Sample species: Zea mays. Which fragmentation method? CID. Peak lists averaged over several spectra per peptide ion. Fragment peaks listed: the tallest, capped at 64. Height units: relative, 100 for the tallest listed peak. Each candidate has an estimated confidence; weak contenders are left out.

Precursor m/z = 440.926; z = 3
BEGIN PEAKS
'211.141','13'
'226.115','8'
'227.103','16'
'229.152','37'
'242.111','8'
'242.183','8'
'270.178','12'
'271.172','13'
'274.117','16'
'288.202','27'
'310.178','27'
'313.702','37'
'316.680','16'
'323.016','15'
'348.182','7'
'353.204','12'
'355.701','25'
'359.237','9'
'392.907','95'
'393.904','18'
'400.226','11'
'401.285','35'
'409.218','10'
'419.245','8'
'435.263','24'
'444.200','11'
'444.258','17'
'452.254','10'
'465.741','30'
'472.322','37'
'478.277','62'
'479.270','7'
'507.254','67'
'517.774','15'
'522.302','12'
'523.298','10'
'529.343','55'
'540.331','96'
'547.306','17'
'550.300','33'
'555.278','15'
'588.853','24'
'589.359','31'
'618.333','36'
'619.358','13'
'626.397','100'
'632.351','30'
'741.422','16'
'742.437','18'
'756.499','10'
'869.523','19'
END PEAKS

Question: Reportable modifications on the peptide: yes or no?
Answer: No, none.

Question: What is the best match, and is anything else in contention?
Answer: {"SGPPIKDPGALLR": "99%"}

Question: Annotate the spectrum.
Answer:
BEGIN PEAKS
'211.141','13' [none]
'226.115','8' [int(PGA)]
'227.103','16' [none]
'229.152','37' [none]
'242.111','8' [b3]
'242.183','8' [none]
'270.178','12' [none]
'271.172','13' [y2-NH3]
'274.117','16' [none]
'288.202','27' [y2]
'310.178','27' [none]
'313.702','37' [y6²⁺]
'316.680','16' [none]
'323.016','15' [none]
'348.182','7' [none]
'353.204','12' [none]
'355.701','25' [none]
'359.237','9' [none]
'392.907','95' [y11³⁺]
'393.904','18' [none]
'400.226','11' [none]
'401.285','35' [y3]
'409.218','10' [none]
'419.245','8' [none]
'435.263','24' [y8²⁺]
'444.200','11' [none]
'444.258','17' [none]
'452.254','10' [none]
'465.741','30' [none]
'472.322','37' [y4]
'478.277','62' [none]
'479.270','7' [none]
'507.254','67' [none]
'517.774','15' [none]
'522.302','12' [none]
'523.298','10' [none]
'529.343','55' [y5]
'540.331','96' [y10²⁺]
'547.306','17' [none]
'550.300','33' [none]
'555.278','15' [none]
'588.853','24' [y11²⁺]
'589.359','31' [y11²⁺ 13C]
'618.333','36' [none]
'619.358','13' [none]
'626.397','100' [y6]
'632.351','30' [none]
'741.422','16' [y7]
'742.437','18' [none]
'756.499','10' [none]
'869.523','19' [y8]
END PEAKS